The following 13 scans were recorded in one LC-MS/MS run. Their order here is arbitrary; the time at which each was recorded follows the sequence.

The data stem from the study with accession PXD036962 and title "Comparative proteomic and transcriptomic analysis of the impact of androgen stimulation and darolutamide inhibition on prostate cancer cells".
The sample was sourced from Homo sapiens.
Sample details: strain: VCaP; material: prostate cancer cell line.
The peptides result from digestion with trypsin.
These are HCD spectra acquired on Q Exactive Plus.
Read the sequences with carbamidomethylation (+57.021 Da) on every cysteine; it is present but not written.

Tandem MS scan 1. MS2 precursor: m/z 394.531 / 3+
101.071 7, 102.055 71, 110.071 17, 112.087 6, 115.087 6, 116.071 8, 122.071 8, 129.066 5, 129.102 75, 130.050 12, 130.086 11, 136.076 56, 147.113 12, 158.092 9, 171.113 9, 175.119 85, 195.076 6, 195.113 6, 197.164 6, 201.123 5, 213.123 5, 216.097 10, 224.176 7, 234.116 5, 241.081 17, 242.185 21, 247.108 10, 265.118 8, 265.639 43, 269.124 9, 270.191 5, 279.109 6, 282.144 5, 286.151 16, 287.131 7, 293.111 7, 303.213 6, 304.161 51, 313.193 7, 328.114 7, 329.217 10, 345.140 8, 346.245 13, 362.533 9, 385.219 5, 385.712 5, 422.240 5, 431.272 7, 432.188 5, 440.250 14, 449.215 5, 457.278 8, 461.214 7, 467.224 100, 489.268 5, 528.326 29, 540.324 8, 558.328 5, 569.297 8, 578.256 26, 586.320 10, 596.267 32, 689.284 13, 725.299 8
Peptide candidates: {"KLSQEEYER": 0.99}
Annotated peaks: 101.071 = imm Q | 102.055 = imm E | 112.087 = imm R-NH3 | 136.076 = imm Y | 158.092 = y1-NH3 | 175.119 = y1 | 201.123 = LS internal | 216.097 = SQ internal | 224.176 = b2-H2O | 234.116 = y3^2 | 242.185 = b2 | 265.118 = EY-CO internal | 286.151 = y2-H2O | 287.131 = y2-NH3 | 293.111 = EY internal | 304.161 = y2 | 329.217 = b3 | 345.140 = SQE internal | 440.250 = b4-NH3 | 449.215 = y3-H2O | 457.278 = b4 | 467.224 = y3 | 558.328 = a5 | 569.297 = b5-NH3 | 578.256 = y4-H2O | 586.320 = b5 | 596.267 = y4
Elution time: 22.7 minutes

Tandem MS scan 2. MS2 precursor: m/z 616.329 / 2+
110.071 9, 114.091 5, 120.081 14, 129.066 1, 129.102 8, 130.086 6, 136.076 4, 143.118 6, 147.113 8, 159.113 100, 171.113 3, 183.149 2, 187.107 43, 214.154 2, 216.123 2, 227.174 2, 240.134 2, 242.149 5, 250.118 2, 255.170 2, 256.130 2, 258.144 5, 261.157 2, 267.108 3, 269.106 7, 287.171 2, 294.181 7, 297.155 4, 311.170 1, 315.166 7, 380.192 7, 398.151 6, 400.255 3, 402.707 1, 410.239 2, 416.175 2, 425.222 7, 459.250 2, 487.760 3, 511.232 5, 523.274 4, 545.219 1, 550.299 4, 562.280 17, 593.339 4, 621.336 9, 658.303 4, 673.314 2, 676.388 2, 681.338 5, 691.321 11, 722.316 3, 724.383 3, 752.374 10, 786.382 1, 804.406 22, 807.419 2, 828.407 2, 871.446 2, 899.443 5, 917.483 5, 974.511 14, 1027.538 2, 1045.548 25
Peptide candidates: {"SVAGILEHMFK": 0.99}
Annotated peaks: 110.071 = imm H | 120.081 = imm F | 129.066 = AG internal | 129.102 = y1-H2O | 130.086 = y1-NH3 | 143.118 = VA-CO internal | 147.113 = y1 | 159.113 = a2 | 171.113 = VA internal | 187.107 = b2 | 227.174 = IL internal | 240.134 = b3-H2O | 242.149 = AGI internal | 258.144 = b3 | 267.108 = EH internal | 269.106 = HM internal | 287.171 = a4 | 294.181 = y2 | 297.155 = b4-H2O | 315.166 = b4 | 380.192 = LEH internal | 398.151 = EHM internal | 402.707 = y6^2 | 410.239 = b5-H2O | 416.175 = HMF internal | 425.222 = y3 | 459.250 = y7^2 | 487.760 = y8^2 | 511.232 = LEHM internal | 523.274 = y9^2 | 545.219 = EHMF internal | 562.280 = y4 | 673.314 = y5-H2O | 691.321 = y5 | 804.406 = y6 | 917.483 = y7 | 974.511 = y8 | 1027.538 = y9-H2O | 1045.548 = y9
Elution time: 82.6 minutes

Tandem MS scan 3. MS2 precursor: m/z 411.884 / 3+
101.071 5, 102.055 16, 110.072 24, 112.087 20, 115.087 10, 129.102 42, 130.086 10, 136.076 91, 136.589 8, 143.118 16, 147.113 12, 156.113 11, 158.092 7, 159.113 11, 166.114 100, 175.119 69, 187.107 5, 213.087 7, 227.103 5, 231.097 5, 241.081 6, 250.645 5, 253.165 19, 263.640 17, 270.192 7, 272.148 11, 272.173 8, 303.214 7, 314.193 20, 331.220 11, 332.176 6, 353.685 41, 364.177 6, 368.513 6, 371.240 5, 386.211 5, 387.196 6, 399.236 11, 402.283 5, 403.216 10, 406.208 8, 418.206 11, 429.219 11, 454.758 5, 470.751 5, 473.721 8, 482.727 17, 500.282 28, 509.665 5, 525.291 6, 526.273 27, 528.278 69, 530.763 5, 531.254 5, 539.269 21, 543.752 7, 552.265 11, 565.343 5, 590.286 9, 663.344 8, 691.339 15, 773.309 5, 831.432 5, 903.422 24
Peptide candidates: {"RIIEEM[Oxidation]DRR": 0.98}
Annotated peaks: 102.055 = imm E | 112.087 = imm R-NH3 | 158.092 = y1-NH3 | 166.114 = y2^2 | 175.119 = y1 | 253.165 = b2-NH3 | 270.192 = b2 | 314.193 = y2-NH3 | 331.220 = y2 | 406.208 = p-NH3^3 | 429.219 = y3-NH3 | 473.721 = y7-H2O^2 | 482.727 = y7^2 | 530.763 = y8-NH3^2 | 539.269 = y8^2 | 903.422 = b7
Elution time: 20.7 minutes

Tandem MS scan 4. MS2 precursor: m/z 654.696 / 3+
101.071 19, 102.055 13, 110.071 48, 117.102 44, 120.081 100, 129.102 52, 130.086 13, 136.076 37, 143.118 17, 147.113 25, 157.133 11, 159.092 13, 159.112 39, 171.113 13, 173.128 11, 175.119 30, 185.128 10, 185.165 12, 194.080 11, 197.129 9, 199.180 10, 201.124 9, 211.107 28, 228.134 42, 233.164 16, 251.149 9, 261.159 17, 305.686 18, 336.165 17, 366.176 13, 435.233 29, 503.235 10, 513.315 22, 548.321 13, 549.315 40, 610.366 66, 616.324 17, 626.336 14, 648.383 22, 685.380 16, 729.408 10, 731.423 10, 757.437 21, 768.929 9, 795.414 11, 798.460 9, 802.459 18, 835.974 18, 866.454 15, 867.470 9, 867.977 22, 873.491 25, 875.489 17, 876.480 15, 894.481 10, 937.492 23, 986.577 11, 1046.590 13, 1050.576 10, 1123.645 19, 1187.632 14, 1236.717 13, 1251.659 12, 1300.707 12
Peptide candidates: {"VQPTHVIHLAAM[Oxidation]VGGLFR": 0.99}
Annotated peaks: 101.071 = imm Q | 110.071 = imm H | 120.081 = imm F | 175.119 = y1 | 211.107 = b2-NH3 | 228.134 = b2 | 336.165 = PTH internal | 435.233 = PTHV internal | 548.321 = PTHVI internal | 549.315 = y5 | 648.383 = y6 | 685.380 = PTHVIH internal | 731.423 = y7-CH4SO | 757.437 = b7-H2O | 768.929 = y14^2 | 795.414 = y7 | 802.459 = y8-CH4SO | 835.974 = y16-CH4SO^2 | 866.454 = y8 | 867.977 = y16^2 | 873.491 = y9-CH4SO | 894.481 = b17^2 | 937.492 = y9 | 986.577 = y10-CH4SO | 1050.576 = y10 | 1187.632 = y11 | 1236.717 = y12-CH4SO | 1300.707 = y12
Elution time: 70.8 minutes

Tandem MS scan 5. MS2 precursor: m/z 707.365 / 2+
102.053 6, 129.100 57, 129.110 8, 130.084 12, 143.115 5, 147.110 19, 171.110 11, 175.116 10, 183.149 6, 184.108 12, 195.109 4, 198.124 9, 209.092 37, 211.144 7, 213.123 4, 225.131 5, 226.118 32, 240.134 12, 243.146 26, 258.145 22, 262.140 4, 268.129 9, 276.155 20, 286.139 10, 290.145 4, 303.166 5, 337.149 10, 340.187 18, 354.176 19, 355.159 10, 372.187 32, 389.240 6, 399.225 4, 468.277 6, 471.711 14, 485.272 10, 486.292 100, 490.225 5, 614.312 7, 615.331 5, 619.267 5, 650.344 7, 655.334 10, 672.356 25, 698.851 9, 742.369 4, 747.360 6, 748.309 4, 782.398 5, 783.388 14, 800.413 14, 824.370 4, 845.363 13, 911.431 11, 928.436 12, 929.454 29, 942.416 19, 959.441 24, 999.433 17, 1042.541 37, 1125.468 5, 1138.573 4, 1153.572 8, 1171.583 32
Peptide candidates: {"NKELEQGEPLEK": 0.99}
Annotated peaks: 147.110 = y1 | 183.149 = PL-CO internal | 211.144 = PL internal | 225.131 = b2-H2O | 226.118 = b2-NH3 | 243.146 = b2 | 258.145 = y2-H2O | 276.155 = y2 | 340.187 = EPL internal | 354.176 = b3-H2O | 355.159 = b3-NH3 | 372.187 = b3 | 389.240 = y3 | 468.277 = y4-H2O | 485.272 = b4 | 486.292 = y4 | 614.312 = b5 | 615.331 = y5 | 650.344 = y11^2 | 655.334 = y6-NH3 | 672.356 = y6 | 698.851 = p-NH3^2 | 742.369 = b6 | 782.398 = y7-H2O | 783.388 = y7-NH3 | 800.413 = y7 | 928.436 = b8 | 929.454 = y8 | 1042.541 = y9 | 1138.573 = b10 | 1153.572 = y10-H2O | 1171.583 = y10
Apparently also in the isolation window: LGDQGPPEEAEDR, 2+, precursor 706.82. Ions: 286.139 = b3 | 290.145 = y2 | 490.225 = y4 | 619.267 = y5 | 748.309 = y6 | 845.363 = y7 | 942.416 = y8 | 999.433 = y9
Elution time: 29.3 minutes

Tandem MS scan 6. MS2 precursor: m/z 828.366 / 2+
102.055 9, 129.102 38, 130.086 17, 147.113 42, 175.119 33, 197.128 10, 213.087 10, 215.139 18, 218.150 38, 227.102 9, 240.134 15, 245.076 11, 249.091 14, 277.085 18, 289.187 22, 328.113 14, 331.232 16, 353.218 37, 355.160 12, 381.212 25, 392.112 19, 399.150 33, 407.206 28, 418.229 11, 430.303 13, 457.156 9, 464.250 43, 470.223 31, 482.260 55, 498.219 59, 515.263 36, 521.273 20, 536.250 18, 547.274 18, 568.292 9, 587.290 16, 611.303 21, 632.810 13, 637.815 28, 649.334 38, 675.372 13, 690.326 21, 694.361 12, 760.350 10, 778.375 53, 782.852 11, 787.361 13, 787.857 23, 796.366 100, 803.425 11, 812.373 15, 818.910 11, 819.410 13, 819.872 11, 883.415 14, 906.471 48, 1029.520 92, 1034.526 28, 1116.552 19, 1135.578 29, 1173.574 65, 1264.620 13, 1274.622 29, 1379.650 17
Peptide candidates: {"M[Oxidation]EDETQKELETMR": 0.99}
Annotated peaks: 102.055 = imm E | 175.119 = y1 | 213.087 = b2-CH4SO | 249.091 = a2 | 277.085 = b2 | 328.113 = b3-CH4SO | 392.112 = b3 | 407.206 = y3 | 457.156 = b4-CH4SO | 536.250 = y4 | 568.292 = y9^2 | 632.810 = y10^2 | 649.334 = y5 | 690.326 = y11^2 | 778.375 = y6 | 796.366 = p-CH4SO^2 | 906.471 = y7 | 1034.526 = y8 | 1135.578 = y9 | 1264.620 = y10 | 1379.650 = y11
Elution time: 39.9 minutes

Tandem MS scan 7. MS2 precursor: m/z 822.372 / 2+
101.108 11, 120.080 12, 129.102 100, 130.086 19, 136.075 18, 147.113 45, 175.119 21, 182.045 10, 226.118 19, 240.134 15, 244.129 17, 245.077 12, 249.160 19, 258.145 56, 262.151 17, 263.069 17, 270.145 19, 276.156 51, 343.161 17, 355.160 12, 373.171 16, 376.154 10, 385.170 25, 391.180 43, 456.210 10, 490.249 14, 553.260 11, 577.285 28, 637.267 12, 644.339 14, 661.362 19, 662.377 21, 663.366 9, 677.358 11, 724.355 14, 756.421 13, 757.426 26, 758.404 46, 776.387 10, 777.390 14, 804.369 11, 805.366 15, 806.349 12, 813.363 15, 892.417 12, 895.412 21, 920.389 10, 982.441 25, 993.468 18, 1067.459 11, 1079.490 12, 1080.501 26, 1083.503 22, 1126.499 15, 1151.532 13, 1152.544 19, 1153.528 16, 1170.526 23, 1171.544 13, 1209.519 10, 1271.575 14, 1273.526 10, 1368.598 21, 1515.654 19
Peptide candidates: {"KDETSTSGNFSVDEK": 0.99}
Annotated peaks: 101.108 = a1 | 120.080 = imm F | 129.102 = y1-H2O | 130.086 = y1-NH3 | 147.113 = y1 | 226.118 = b2-H2O | 244.129 = b2 | 245.077 = DE internal | 258.145 = y2-H2O | 276.156 = y2 | 355.160 = b3-H2O | 373.171 = b3 | 391.180 = y3 | 456.210 = b4-H2O | 490.249 = y4 | 577.285 = y5 | 724.355 = y6 | 806.349 = b8 | 813.363 = p-H2O^2 | 895.412 = y8 | 920.389 = b9 | 982.441 = y9 | 1067.459 = b10 | 1083.503 = y10 | 1170.526 = y11 | 1271.575 = y12 | 1368.598 = b13 | 1515.654 = y14
Elution time: 30.8 minutes

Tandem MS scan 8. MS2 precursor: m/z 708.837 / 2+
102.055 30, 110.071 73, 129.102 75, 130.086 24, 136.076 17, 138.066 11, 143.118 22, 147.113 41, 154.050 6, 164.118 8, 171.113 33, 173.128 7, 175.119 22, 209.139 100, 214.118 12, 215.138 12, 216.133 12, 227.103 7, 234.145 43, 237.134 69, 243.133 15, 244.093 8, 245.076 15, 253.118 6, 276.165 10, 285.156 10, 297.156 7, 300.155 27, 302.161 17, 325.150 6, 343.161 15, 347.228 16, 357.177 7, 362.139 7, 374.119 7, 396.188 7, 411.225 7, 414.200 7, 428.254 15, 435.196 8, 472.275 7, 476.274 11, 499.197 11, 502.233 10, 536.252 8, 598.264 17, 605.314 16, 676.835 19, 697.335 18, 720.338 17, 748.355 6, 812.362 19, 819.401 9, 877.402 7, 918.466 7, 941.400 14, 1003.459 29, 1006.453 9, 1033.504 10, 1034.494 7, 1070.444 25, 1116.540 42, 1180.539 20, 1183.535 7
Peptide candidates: {"HVM[Oxidation]DVVDEELSK": 0.99}
Annotated peaks: 102.055 = imm E | 110.071 = imm H | 129.102 = y1-H2O | 130.086 = y1-NH3 | 147.113 = y1 | 209.139 = a2 | 215.138 = EL-CO internal | 216.133 = y2-H2O | 234.145 = y2 | 237.134 = b2 | 243.133 = EL internal | 245.076 = DE internal | 347.228 = y3 | 362.139 = VM[Oxidation]D internal | 374.119 = DEE internal | 435.196 = b4-CH4SO | 476.274 = y4 | 499.197 = b4 | 598.264 = b5 | 605.314 = y5 | 676.835 = p-CH4SO^2 | 697.335 = b6 | 720.338 = y6 | 812.362 = b7 | 819.401 = y7 | 877.402 = b8-CH4SO | 918.466 = y8 | 941.400 = b8 | 1006.453 = b9-CH4SO | 1033.504 = y9 | 1070.444 = b9 | 1116.540 = y10-CH4SO | 1180.539 = y10 | 1183.535 = b10
Elution time: 44.2 minutes

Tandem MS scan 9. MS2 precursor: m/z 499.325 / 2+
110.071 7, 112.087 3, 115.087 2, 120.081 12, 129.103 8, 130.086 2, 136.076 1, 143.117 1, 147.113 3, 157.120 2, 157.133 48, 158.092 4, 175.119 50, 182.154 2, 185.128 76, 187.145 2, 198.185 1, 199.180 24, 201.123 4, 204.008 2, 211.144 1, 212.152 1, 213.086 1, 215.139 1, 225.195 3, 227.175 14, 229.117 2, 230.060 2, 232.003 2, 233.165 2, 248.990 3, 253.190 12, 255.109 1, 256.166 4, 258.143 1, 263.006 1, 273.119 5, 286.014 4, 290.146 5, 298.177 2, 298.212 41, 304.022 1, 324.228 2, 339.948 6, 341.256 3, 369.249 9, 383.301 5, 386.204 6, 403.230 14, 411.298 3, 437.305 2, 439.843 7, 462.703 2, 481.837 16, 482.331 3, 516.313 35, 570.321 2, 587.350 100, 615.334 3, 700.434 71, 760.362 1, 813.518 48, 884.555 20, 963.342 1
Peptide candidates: {"LALLALLDR": 0.99}
Annotated peaks: 112.087 = imm R-NH3 | 157.133 = a2 | 158.092 = y1-NH3 | 175.119 = y1 | 185.128 = b2 | 199.180 = LL-CO internal | 201.123 = LD-CO internal | 227.175 = LL internal | 229.117 = LD internal | 273.119 = y2-NH3 | 290.146 = y2 | 298.212 = b3 | 369.249 = ALLA internal | 383.301 = a4 | 386.204 = y3-NH3 | 403.230 = y3 | 411.298 = b4 | 482.331 = b5 | 516.313 = y4 | 570.321 = y5-NH3 | 587.350 = y5 | 700.434 = y6 | 813.518 = y7 | 884.555 = y8
Elution time: 91.2 minutes

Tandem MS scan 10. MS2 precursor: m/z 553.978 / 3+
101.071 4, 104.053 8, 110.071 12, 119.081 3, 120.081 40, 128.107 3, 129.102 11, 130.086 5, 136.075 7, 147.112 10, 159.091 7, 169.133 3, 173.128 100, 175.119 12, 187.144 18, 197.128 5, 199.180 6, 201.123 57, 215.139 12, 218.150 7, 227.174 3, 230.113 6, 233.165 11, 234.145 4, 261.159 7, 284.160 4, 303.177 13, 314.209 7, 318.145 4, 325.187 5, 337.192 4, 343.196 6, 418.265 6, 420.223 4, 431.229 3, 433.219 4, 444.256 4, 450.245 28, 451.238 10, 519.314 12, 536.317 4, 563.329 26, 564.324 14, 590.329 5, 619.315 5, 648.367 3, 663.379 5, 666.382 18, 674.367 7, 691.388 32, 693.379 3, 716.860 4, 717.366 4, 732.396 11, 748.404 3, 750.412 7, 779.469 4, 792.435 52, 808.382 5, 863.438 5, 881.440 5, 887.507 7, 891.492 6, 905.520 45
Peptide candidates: {"LAEHIVSMLFTSIAK": 0.99}
Annotated peaks: 104.053 = imm M | 110.071 = imm H | 120.081 = imm F | 129.102 = y1-H2O | 130.086 = y1-NH3 | 147.112 = y1 | 201.123 = y2-NH3 | 218.150 = y2 | 314.209 = y3-NH3 | 325.187 = y6-NH3^2 | 418.265 = y4 | 431.229 = IVSM internal | 433.219 = b4-H2O | 451.238 = b4 | 519.314 = y5 | 536.317 = a5 | 564.324 = b5 | 648.367 = y6-H2O | 663.379 = b6 | 666.382 = y6 | 732.396 = b7-H2O | 748.404 = b14-H2O^2 | 750.412 = b7 | 779.469 = y7 | 863.438 = b8-H2O | 881.440 = b8
Elution time: 88.0 minutes

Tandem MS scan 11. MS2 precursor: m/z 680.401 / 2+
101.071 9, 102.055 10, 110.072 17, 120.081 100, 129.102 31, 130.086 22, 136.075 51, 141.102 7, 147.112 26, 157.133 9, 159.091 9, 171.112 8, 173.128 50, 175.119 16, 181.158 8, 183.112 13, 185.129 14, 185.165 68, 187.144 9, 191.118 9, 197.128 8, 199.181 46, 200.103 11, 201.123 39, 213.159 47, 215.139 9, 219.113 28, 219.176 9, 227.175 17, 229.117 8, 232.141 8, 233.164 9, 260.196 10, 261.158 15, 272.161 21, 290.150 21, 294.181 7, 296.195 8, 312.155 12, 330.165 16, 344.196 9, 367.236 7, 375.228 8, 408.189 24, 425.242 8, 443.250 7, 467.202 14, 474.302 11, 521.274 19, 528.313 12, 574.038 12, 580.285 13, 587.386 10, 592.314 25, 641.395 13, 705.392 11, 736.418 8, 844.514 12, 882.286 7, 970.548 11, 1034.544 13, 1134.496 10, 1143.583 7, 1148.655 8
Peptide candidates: {"LVLSELLAIM[Oxidation]NK": 0.99}
Annotated peaks: 102.055 = imm E | 129.102 = y1-H2O | 130.086 = y1-NH3 | 147.112 = y1 | 185.165 = a2 | 213.159 = b2 | 261.158 = y2 | 312.155 = LSE-H2O internal | 330.165 = LSE internal | 408.189 = y3 | 443.250 = LSEL internal | 521.274 = y4 | 528.313 = y5-CH4SO | 592.314 = y5 | 641.395 = y6-CH4SO | 705.392 = y6 | 970.548 = y9-CH4SO | 1034.544 = y9
Elution time: 101.9 minutes

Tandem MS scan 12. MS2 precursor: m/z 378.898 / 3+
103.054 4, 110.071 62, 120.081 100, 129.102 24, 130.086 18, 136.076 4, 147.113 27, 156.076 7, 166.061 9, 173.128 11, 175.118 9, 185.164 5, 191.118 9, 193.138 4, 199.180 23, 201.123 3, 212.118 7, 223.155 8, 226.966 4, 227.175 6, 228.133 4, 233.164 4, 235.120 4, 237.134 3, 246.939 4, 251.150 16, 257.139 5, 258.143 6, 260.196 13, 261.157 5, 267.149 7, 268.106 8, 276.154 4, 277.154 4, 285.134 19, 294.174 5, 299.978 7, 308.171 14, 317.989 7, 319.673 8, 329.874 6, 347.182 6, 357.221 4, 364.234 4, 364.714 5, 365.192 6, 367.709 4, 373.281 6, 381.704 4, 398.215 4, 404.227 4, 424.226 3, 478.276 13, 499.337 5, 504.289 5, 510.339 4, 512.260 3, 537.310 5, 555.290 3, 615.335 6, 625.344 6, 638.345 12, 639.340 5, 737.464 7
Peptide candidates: {"FHINIHILK": 0.99}
Annotated peaks: 110.071 = imm H | 120.081 = imm F | 129.102 = y1-H2O | 130.086 = y1-NH3 | 147.113 = y1 | 199.180 = IL-CO internal | 223.155 = HI-CO internal | 227.175 = IL internal | 228.133 = IN internal | 251.150 = HI internal | 257.139 = a2 | 260.196 = y2 | 285.134 = b2 | 329.874 = y8^3 | 364.234 = IHI internal | 365.192 = HIN internal | 373.281 = y3 | 381.704 = b6^2 | 398.215 = b3 | 478.276 = HINI internal | 510.339 = y4 | 512.260 = b4 | 625.344 = b5 | 737.464 = y6
Elution time: 59.7 minutes

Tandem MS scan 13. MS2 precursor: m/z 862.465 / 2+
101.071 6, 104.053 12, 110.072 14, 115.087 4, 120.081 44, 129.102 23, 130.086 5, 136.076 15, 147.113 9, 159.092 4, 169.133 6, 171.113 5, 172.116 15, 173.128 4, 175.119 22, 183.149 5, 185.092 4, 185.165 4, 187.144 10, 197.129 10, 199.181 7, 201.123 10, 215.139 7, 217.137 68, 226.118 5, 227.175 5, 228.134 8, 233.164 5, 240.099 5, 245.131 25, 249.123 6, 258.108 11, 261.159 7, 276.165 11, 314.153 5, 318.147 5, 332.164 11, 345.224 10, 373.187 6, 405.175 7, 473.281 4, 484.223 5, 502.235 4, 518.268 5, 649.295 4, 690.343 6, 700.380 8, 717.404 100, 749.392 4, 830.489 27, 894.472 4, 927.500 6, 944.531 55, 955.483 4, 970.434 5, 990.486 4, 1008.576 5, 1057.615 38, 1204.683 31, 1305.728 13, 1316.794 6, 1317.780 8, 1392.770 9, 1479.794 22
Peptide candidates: {"MISSTFLNLPFQGIR": 0.99}
Annotated peaks: 101.071 = imm Q | 104.053 = imm M | 120.081 = imm F | 171.113 = GI internal | 173.128 = IS-CO internal | 175.119 = y1 | 201.123 = IS internal | 217.137 = a2 | 228.134 = LN internal | 233.164 = FL-CO internal | 245.131 = b2 | 249.123 = TF internal | 261.159 = FL internal | 314.153 = b3-H2O | 332.164 = b3 | 345.224 = y3 | 373.187 = PFQ internal | 473.281 = y4 | 502.235 = b5-H2O | 649.295 = b6-H2O | 700.380 = y6-NH3 | 717.404 = y6 | 830.489 = y7 | 927.500 = y8-NH3 | 944.531 = y8 | 1057.615 = y9 | 1204.683 = y10 | 1305.728 = y11 | 1392.770 = y12 | 1479.794 = y13
Elution time: 91.2 minutes